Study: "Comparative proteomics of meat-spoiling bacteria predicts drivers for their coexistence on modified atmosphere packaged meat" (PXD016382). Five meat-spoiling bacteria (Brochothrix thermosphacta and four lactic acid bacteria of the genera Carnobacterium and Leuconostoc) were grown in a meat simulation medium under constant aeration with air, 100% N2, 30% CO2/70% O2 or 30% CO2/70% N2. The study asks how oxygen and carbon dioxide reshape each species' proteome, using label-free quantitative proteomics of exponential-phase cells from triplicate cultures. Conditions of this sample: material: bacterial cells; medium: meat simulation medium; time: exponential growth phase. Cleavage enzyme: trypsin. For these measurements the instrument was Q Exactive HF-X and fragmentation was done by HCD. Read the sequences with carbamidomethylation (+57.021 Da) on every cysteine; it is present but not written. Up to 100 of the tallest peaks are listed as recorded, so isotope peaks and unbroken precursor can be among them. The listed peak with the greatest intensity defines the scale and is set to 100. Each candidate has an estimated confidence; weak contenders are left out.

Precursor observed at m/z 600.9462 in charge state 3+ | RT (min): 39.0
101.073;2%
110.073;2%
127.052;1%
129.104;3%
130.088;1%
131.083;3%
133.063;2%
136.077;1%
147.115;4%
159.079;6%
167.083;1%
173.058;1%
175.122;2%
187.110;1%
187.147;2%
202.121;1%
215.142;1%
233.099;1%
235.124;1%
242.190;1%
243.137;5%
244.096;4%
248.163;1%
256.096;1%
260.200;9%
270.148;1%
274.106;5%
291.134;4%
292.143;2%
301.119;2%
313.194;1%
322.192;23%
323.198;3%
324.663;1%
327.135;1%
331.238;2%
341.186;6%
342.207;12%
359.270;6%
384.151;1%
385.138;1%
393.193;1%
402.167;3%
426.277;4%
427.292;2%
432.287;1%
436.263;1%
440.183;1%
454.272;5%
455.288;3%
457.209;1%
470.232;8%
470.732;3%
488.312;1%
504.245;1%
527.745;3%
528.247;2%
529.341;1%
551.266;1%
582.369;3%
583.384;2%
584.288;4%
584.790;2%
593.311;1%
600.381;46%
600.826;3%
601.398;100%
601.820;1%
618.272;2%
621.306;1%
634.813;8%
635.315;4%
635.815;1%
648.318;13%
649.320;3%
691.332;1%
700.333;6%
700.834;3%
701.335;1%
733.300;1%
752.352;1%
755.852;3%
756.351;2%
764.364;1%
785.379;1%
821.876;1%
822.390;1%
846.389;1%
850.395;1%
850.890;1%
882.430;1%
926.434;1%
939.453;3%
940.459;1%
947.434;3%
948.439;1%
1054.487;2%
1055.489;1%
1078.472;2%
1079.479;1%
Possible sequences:
1) TGDQMTLDGPHPGGDFR - 0.99
Modifications: none
Formula: C75H113N23O27S
Calculated monoisotopic mass: 1799.7897 Da
Matched intensity: 37%
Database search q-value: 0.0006
Neutral mass: 1799.817 Da
Residues the ladder does not order: G13-D15
Interpreted peaks:
101.073	imm(Q)
110.073	imm(H)
131.083	a(2)
159.079	b(2)
173.058	int(GD)
175.122	y(1)
187.147	int(TL-CO)
215.142	int(TL)
233.099	int(MT)
244.096	int(DQ)
256.096	b(3)-H2O
274.106	b(3)
292.143	int(GPH)
301.119	int(GDQ)
322.192	y(2)
323.198	y(2) isotope
324.663	y(6)^2
327.135	int(PGGD)
385.138	b(4)-NH3
393.193	y(7)^2
402.167	b(4)
470.232	y(9)^2
470.732	y(9)^2 isotope
527.745	y(10)^2
528.247	y(10)^2 isotope
551.266	y(5)
584.288	y(11)^2
584.790	y(11)^2 isotope
634.813	y(12)^2
635.315	y(12)^2 isotope
635.815	y(12)^2 2nd isotope
648.318	y(6)
649.320	y(6) isotope
691.332	y(13)-H2O^2
700.333	y(13)^2
700.834	y(13)^2 isotope
701.335	y(13)^2 2nd isotope
755.852	y(14)-NH3^2
756.351	y(14)-NH3^2 isotope
764.364	y(14)^2
785.379	y(7)
821.876	y(15)^2
850.395	y(16)^2
850.890	y(16)^2 isotope
882.430	y(8)
939.453	y(9)
940.459	y(9) isotope
1054.487	y(10)
1055.489	y(10) isotope